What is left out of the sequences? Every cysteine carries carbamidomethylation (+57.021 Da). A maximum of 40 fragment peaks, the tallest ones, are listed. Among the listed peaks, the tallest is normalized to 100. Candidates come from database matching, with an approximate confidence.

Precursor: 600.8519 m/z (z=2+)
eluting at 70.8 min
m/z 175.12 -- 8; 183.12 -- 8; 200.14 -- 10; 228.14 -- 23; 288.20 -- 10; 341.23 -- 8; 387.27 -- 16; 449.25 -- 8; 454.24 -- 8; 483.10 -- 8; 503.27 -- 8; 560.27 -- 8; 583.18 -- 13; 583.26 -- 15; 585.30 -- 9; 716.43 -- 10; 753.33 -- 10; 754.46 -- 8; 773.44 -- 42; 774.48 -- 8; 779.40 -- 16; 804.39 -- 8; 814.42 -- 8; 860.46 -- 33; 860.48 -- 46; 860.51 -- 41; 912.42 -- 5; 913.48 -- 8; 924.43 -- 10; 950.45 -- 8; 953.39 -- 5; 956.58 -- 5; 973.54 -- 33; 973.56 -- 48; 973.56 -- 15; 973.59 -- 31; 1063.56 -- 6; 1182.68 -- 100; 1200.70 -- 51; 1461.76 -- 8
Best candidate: QVLSGDTIVIR
ID confidence: very strong
PTMs: none | Elemental formula: C52H93N15O17 | Cleavages seen: 7 of 10 | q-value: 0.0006
Ions assigned: y1 175.12 | a2 200.14 | y2 288.20 | y3 387.27 | b6-NH3 583.26 | y6 716.43 | y7 773.44 | b8 814.42 | y8 860.48 | b9 913.48 | y9 973.56 | p 1200.70

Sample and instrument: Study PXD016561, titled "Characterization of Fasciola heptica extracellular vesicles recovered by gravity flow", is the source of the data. The sample was sourced from Fasciola hepatica. Conditions of this sample: material: extracellular vesicles from excretory-secretory products; time: adult stage, 5 h culture; extract: gravity flow dialysis isolation. The enzyme used for digestion was trypsin.